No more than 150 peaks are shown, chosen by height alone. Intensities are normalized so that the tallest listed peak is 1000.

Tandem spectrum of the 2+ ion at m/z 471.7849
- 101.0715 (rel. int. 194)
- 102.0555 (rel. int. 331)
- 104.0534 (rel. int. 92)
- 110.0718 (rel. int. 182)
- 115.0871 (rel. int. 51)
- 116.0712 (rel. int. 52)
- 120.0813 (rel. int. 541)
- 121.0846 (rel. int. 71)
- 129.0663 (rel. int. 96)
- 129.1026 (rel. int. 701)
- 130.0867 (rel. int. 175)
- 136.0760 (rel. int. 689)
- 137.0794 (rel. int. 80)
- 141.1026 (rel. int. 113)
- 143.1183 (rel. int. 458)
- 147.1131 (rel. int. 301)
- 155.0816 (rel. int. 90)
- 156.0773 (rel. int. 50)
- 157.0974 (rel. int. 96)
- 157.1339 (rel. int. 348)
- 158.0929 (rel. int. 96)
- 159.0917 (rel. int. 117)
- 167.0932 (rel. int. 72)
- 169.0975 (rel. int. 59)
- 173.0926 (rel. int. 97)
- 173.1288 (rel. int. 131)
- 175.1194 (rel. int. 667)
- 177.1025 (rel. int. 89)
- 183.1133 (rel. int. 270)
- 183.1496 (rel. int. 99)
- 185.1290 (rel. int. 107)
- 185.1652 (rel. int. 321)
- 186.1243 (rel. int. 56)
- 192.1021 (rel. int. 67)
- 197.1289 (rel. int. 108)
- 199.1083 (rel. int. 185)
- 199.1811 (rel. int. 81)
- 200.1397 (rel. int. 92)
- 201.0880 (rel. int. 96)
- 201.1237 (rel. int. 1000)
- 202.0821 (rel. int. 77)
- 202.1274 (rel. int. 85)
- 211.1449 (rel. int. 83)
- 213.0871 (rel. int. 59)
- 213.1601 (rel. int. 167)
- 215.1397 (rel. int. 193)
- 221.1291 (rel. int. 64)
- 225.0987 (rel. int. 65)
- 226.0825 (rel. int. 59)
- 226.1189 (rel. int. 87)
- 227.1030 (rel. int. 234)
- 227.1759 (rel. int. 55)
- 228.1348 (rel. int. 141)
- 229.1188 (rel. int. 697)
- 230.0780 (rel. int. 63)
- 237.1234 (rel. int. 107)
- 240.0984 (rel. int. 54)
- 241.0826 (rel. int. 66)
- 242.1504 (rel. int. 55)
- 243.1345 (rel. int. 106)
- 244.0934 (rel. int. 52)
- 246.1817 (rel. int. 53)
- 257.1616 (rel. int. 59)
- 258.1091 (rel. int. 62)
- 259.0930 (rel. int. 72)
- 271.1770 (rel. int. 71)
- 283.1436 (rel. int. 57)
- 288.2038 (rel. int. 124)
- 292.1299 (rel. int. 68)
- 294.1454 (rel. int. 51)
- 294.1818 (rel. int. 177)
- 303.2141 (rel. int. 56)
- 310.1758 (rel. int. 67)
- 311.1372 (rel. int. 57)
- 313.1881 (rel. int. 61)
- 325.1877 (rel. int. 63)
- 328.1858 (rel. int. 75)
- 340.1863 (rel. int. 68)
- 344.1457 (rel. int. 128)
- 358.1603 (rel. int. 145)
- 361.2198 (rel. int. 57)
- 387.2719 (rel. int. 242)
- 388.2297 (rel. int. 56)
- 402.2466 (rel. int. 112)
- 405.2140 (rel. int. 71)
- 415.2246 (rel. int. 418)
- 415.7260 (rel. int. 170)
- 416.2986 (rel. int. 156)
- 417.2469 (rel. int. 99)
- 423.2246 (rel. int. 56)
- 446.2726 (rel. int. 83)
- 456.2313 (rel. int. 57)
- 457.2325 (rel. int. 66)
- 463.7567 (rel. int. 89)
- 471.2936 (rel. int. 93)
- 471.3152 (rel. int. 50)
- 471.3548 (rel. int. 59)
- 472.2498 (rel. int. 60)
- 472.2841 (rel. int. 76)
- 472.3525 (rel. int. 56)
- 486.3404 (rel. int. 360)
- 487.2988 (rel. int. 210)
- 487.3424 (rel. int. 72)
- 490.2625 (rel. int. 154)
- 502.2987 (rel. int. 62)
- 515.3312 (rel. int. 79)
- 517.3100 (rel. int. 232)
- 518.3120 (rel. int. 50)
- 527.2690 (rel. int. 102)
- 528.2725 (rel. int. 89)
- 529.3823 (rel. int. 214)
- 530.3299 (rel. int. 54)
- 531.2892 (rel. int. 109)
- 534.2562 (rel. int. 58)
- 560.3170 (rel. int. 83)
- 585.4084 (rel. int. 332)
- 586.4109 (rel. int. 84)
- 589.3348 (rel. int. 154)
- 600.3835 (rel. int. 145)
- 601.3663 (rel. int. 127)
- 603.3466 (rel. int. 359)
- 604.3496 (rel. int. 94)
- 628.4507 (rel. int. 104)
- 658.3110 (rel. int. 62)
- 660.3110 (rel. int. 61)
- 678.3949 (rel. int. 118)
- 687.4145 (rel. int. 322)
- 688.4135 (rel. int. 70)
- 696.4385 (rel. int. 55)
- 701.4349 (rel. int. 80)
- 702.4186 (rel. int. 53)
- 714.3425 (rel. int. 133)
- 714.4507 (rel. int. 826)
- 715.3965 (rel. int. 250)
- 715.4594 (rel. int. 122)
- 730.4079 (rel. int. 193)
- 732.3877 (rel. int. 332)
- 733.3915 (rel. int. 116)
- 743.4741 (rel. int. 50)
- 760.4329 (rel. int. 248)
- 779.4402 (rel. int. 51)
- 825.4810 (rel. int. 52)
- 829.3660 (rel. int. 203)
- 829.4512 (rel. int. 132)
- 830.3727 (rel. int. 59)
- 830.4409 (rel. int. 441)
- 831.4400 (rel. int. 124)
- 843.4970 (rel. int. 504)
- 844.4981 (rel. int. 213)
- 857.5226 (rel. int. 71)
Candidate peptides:
1. VEEVVVIR - near certain, 99%
Elemental formula: C42H75N11O13
Theoretical neutral mass: 941.5546 Da
Error: +0.7 ppm
Bonds covered: 7 of 7
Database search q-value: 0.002
Residues whose order the peaks leave open: none
Marked peaks:
  201.1237 a2
  714.4507 y6
  229.1188 b2
  175.1194 y1
  843.4970 y7
  486.3404 y4
  585.4084 y5
  102.0555 imm E
  387.2719 y3
  844.4981 y7 iso1
  358.1603 b3
  288.2038 y2
  715.4594 y6 iso1
  158.0929 y1-NH3
  202.1274 a2 iso1
  586.4109 y5 iso1
  328.1858 int. EVV
  487.3424 y4 iso1
  271.1770 y2-NH3
  310.1758 int. EVV-H2O
  457.2325 b4
  696.4385 y6-H2O
  825.4810 y7-H2O

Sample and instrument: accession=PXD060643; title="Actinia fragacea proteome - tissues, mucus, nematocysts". Material from Actinia fragacea was analysed. Recorded for this sample: extract: SDT buffer protein extract, trypsin digest. The enzyme used for digestion was trypsin. Fragmentation by HCD; spectra measured on Q Exactive HF.